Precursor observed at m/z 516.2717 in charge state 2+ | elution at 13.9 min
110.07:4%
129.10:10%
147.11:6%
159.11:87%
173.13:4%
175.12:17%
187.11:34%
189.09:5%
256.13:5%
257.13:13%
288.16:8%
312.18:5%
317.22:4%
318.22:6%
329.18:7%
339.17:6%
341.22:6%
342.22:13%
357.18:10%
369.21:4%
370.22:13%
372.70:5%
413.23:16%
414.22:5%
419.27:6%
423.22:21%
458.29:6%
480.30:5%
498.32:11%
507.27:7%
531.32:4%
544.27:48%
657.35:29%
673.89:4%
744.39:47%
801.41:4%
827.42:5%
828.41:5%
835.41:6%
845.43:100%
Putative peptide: SVTSIMTHR [99%]
PTMs: none | Precursor mass error: +5.7 ppm | Share of listed intensity explained: 76% | Bonds covered: 7 of 8 | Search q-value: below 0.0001 | Protein match: CBS/transporter associated domain protein (DVU_2148, Q72A49) | Protein positions: 215-223 | Taxon: Nitratidesulfovibrio vulgaris | Order not fixed by the main ion series: S1-V2
Fragment ions: 175.12 = y1; 312.18 = y2; 413.23 = y3; 544.27 = y4; 657.35 = y5; 329.18 = y5++; 744.39 = y6; 372.70 = y6++; 845.43 = y7; 423.22 = y7++; 187.11 = b2; 288.16 = b3; 827.42 = y7-H2O; 828.41 = y7-NH3; 414.22 = y7-H2O++; 357.18 = b4-H2O; 159.11 = a2; 189.09 = int(TS); 110.07 = imm. H

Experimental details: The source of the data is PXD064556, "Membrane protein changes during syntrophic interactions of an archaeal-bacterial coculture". The study's record names Nitratidesulfovibrio vulgaris str. Hildenborough and Methanococcus maripaludis S2. The peptides result from digestion with trypsin. Fragmentation: HCD; instrument: Orbitrap Exploris 480.